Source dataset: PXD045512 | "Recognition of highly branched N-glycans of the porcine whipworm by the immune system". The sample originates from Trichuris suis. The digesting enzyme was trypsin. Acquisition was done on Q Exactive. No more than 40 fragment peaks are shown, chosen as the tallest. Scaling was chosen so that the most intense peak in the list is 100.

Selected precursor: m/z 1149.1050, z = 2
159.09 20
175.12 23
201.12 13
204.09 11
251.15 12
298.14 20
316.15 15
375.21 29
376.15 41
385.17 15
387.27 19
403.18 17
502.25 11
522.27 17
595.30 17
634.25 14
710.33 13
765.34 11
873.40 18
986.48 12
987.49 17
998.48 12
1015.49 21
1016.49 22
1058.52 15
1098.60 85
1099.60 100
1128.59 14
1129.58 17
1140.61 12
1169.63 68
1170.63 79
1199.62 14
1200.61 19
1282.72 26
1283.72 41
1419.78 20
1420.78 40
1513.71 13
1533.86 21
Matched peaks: 175.12 [y1]; 387.27 [y3]; 1098.60 [y10]; 1169.63 [y11]; 1282.72 [y12]; 1419.78 [y13]; 765.34 [b6]; 1015.49 [b8]; 1128.59 [b9]; 1199.62 [b10]; 634.25 [b5-H2O]; 987.49 [a8]; 376.15 [int PYD]; 1016.49 [b8 M+1]; 1099.60 [y10 M+1]; 1129.58 [b9 M+1]; 1170.63 [y11 M+1]; 1200.61 [b10 M+1]; 1283.72 [y12 M+1]
Best candidate: EFPYDILHIAPPFSAPDVLR, 90%
Modified residues: none; Precursor error: +2.7 ppm; Intensity explained: 65%; Bond coverage: 7 of 19; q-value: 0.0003; Precursor neutral mass: 2296.195 Da; Stretches of unproven order: E1-I6, P11-D17, V18-L19